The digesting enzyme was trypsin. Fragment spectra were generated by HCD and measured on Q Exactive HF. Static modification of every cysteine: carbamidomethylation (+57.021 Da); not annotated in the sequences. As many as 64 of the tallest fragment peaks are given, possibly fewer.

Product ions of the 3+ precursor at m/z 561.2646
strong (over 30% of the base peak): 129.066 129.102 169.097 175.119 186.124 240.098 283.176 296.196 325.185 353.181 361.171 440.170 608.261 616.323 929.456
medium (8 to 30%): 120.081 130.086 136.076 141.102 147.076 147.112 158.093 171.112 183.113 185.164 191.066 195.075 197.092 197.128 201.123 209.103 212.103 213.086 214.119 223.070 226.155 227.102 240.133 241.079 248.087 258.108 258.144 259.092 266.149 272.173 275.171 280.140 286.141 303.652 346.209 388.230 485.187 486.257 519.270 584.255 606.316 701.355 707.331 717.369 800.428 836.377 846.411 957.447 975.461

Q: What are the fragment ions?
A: 158.09: y1-17, 175.12: y1, 209.10: b2, 280.14: b3, 388.23: y3, 440.17: b4, 519.27: y4, 608.26: b6, 616.32: y5, 707.33: b7, 717.37: y6, 836.38: b8, 846.41: y7, 957.45: y8-18, 975.46: y8

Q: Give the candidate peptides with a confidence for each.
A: AHACPAVEETPMNVR (confident)

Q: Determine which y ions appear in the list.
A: y1, y3, y4, y5, y6, y7 and y8.

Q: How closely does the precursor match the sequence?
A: The calculated m/z equals 561.2643; accordingly, the error equals +0.5 ppm.